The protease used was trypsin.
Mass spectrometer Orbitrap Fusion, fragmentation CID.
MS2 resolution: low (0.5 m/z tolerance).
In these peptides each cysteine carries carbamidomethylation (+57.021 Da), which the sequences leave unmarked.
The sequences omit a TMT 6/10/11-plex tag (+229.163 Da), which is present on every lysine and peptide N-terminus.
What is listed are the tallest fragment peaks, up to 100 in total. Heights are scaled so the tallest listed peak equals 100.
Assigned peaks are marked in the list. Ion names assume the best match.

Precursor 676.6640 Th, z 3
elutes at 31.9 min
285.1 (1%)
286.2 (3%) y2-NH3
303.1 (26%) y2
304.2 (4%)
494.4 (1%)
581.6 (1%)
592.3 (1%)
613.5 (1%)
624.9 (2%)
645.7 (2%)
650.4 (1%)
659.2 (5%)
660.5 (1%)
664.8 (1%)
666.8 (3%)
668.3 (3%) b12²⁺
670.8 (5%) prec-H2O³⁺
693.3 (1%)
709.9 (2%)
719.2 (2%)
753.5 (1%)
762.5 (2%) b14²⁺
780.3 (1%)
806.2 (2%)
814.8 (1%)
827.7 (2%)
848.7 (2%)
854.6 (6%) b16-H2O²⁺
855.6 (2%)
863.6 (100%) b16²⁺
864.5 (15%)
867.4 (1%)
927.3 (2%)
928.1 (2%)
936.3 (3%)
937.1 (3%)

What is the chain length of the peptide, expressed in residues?
The peptide is 18 residues long.

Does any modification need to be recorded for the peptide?
Negative.

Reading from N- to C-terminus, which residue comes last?
R, arginine.

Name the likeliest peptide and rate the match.
- SGRPSSVSSSSSTSSDQR - almost certain, 99%

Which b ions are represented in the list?
b12, b14 and b16.

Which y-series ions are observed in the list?
y2.